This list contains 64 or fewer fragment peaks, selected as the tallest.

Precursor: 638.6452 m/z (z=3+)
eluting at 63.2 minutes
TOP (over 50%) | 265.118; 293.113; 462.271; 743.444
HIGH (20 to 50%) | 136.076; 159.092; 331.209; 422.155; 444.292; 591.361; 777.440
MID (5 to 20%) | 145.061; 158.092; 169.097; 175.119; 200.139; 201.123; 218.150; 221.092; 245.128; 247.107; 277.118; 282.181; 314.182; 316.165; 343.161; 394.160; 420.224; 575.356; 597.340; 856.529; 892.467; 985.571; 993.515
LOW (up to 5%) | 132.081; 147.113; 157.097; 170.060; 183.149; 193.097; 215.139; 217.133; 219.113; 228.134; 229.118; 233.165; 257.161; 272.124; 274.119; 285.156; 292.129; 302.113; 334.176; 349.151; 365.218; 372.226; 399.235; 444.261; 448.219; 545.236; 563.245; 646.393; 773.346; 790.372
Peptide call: YGAGVDLNMTDWFIGVR
Est. probability: 0.99
Competing matches: none found
Modifications: none; Monoisotopic mass: 1912.9142 Da; Error: -0.2 ppm; Backbone bonds with an ion: 13 of 16; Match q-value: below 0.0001; Protein: Outer membrane protein (VSAL_I1475, B6EL61); Protein positions: 168-184; Taxon: Aliivibrio salmonicida; Neutral mass: 1912.914 Da
Peak labels:
* 175.119 = y1
* 331.209 = y3
* 444.292 = y4
* 591.361 = y5
* 777.440 = y6
* 892.467 = y7
* 993.515 = y8
* 221.092 = b2
* 292.129 = b3
* 349.151 = b4
* 448.219 = b5
* 563.245 = b6
* 790.372 = b8
* 158.092 = y1-NH3
* 257.161 = y2-NH3
* 314.182 = y3-NH3
* 274.119 = b3-H2O
* 545.236 = b6-H2O
* 773.346 = b8-NH3
* 193.097 = a2
* 420.224 = a5
* 228.134 = int(AGV)
* 272.124 = int(GVD)
* 285.156 = int(GAGV)
* 343.161 = int(DLN)
* 136.076 = imm. Y
* 159.092 = imm. W

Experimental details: Derived from Aliivibrio salmonicida LFI1238. The sample: strain: LFI1238; medium: minimal medium with 1% beta-chitin as sole carbon source; time: mid-exponential phase. The peptides come from proteins digested with trypsin. Instrument used: Q Exactive. Fragmentation used: HCD.